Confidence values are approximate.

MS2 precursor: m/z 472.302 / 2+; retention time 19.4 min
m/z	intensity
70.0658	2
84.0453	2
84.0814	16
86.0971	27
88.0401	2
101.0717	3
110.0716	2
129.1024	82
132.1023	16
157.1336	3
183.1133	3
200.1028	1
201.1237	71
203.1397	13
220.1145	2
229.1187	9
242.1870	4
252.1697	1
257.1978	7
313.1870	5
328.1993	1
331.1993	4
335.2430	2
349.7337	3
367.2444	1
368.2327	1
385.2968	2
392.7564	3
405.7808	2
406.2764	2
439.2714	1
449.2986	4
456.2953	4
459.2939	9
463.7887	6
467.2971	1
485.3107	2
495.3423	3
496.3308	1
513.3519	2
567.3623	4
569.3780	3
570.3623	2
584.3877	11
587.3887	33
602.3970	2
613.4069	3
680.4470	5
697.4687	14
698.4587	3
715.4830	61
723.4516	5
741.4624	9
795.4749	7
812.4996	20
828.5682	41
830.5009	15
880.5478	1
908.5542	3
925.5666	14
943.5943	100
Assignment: DLKKKQAL
Confidence: very high
Monoisotopic mass: 942.5862 Da
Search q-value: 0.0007
From protein: Leucine--tRNA ligase, cytoplasmic (LARS1, Q9P2J5)
Protein's organism: Homo sapiens
Neutral mass: 942.589 Da
Order not fixed by the main ion series: none
Peak identities:
84.05 imm(Q-NH3)
84.08 imm(K-NH3)
86.10 imm(L/I)
88.04 a1
101.07 imm(Q)
132.10 y1
200.10 internal-QA
201.12 a2
203.14 y2
229.12 b2
242.19 internal-LK
257.20 internal-KK
313.19 y3-H2O
328.20 internal-KQA
331.20 y3
349.73 y6-NH3²⁺
406.28 y7-NH3²⁺
456.30 internal-KKQA
459.29 y4
463.79 p-NH3²⁺
467.30 b4-H2O
485.31 b4
513.35 internal-KKKQ
570.36 y5-NH3
587.39 y5
613.41 b5
698.46 y6-NH3
715.48 y6
723.45 b6-H2O
741.46 b6
795.47 b7-NH3
812.50 b7
828.57 y7
943.59 p

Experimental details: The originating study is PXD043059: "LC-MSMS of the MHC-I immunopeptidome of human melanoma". The sample analysed here came from Homo sapiens. Sample details: extract: MHC class I immunoprecipitated peptides. There was no protease digestion in this experiment. Note that the instrument was orbitrap.